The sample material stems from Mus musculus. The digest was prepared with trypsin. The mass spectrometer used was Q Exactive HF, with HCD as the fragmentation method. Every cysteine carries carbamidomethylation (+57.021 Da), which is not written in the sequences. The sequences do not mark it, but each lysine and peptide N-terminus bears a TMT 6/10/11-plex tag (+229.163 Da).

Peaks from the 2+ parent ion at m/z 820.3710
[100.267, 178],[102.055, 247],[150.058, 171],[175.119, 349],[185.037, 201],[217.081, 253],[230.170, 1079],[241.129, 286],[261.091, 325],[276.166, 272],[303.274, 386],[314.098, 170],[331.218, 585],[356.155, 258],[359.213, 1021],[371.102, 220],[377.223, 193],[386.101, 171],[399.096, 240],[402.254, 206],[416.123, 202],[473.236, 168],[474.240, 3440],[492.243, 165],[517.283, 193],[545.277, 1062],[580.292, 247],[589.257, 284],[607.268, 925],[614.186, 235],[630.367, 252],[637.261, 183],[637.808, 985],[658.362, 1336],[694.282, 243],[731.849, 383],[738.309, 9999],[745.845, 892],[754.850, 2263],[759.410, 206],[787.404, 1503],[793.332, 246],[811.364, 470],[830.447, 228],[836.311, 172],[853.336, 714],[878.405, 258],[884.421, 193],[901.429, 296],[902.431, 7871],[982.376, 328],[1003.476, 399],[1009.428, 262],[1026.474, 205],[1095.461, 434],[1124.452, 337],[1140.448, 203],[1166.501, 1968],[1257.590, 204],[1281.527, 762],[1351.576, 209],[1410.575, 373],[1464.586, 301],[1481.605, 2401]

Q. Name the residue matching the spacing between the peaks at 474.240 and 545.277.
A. The gap equals 71.037 and corresponds to alanine (A), which has a residue mass of 71.037.

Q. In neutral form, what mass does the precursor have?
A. With 1.00728 as the proton mass, (m/z − 1.00728) × 2 = 1638.727 Da.

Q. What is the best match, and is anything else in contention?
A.
  EDALEDTRDSEM (99%)

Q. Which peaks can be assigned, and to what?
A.
102.055,E immonium
150.058,y1
217.081,internal-DT
230.170,cleaved tag
261.091,y2-H2O
331.218,a1
359.213,b1
474.240,b2
517.283,a3
545.277,b3
580.292,b8^2+
630.367,a4
637.261,y5
637.808,b9^2+
658.362,b4
738.309,y6
745.845,b11^2+
759.410,a5
787.404,b5
811.364,parent-H2O^2+
836.311,y7-NH3
853.336,y7
884.421,b6-H2O
902.431,b6
982.376,y8
1003.476,b7
1095.461,y9
1166.501,y10
1257.590,b9-NH3
1281.527,y11

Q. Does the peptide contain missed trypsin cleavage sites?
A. Missed cleavage count: 1; located after R8.

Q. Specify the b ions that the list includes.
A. b1, b2, b3, b4, b5, b6, b7, b8, b9 and b11.

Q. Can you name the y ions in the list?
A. y1, y5, y6, y7, y8, y9, y10 and y11.

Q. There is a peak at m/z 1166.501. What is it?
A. At m/z 1166.501: y10, corresponding to the last 10 residues (ALEDTRDSEM), charge 1+.